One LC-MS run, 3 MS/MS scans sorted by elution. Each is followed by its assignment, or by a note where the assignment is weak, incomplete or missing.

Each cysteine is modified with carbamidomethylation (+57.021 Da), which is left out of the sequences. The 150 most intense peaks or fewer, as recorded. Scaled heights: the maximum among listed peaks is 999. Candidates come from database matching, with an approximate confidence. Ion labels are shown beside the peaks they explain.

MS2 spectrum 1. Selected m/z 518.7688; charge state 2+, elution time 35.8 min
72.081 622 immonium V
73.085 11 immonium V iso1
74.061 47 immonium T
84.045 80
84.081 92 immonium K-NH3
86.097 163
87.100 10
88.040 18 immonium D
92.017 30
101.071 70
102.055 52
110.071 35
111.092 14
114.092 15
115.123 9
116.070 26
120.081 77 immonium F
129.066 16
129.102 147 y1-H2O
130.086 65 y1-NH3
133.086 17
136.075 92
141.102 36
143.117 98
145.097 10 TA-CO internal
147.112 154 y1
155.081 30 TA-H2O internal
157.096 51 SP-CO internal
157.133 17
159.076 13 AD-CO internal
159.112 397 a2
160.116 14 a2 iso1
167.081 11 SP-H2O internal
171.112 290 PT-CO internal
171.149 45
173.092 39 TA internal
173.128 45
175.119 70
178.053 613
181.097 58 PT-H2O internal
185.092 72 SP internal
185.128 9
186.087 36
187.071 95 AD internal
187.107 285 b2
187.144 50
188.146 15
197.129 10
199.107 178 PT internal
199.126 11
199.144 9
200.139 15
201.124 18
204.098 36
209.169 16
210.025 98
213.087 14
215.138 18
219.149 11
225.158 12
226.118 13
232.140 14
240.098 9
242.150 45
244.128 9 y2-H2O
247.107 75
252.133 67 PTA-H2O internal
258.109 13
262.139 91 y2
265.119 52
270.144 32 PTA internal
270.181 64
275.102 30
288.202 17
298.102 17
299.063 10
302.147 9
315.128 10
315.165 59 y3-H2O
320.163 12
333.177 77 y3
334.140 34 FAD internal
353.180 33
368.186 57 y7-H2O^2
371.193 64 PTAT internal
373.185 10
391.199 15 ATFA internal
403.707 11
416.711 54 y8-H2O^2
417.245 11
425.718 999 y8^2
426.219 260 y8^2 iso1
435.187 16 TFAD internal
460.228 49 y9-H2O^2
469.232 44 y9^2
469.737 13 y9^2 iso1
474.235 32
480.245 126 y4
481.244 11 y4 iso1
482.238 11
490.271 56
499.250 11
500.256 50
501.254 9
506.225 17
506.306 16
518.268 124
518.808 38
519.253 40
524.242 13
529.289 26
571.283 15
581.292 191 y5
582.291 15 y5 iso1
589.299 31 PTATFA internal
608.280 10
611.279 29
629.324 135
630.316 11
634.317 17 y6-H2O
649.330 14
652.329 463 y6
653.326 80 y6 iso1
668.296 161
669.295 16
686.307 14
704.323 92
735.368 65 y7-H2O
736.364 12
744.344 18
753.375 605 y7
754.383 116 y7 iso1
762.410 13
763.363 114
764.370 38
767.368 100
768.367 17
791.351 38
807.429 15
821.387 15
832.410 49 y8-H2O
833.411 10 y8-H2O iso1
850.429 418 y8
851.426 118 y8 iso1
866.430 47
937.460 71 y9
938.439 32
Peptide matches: {"VSPTATFADK": "99%"}
Modified residues: none
Matched intensity: 65%
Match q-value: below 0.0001
Source protein: Fe-S cluster assembly protein SufD (RAM_14385, A0A9R0NVL4)
Order not shown by the fragments: none

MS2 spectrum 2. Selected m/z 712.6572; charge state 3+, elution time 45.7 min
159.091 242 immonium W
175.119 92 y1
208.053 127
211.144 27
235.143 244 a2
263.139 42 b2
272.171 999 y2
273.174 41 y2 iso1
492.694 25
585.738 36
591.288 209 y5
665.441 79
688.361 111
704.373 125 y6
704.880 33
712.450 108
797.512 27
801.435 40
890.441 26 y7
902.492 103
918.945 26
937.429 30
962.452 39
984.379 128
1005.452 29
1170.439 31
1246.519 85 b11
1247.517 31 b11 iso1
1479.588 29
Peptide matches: {"YVPNHAGDNYDWIGFDPR": "90%"}
Modified residues: none
Matched intensity: 67%
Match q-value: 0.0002
Source protein: Peptidase (RAM_31010, A0A9R0P1Y4)
Order not shown by the fragments: Y1-V2, P3-D11, G14-D16

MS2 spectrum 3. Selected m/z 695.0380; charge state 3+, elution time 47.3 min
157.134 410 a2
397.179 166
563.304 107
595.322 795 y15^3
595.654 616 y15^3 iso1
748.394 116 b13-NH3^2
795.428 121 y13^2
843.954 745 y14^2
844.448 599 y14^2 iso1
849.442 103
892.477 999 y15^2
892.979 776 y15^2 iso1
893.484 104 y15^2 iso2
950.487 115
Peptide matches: {"ALDPPFLQRPETFEPAVR": "60%", "something else": "40%"}

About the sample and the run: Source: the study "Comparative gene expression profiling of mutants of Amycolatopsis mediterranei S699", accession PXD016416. Taxonomy: Amycolatopsis mediterranei S699. Sample conditions: material: cells. Digestion protease: trypsin. Measurements were performed with Q Exactive as the instrument.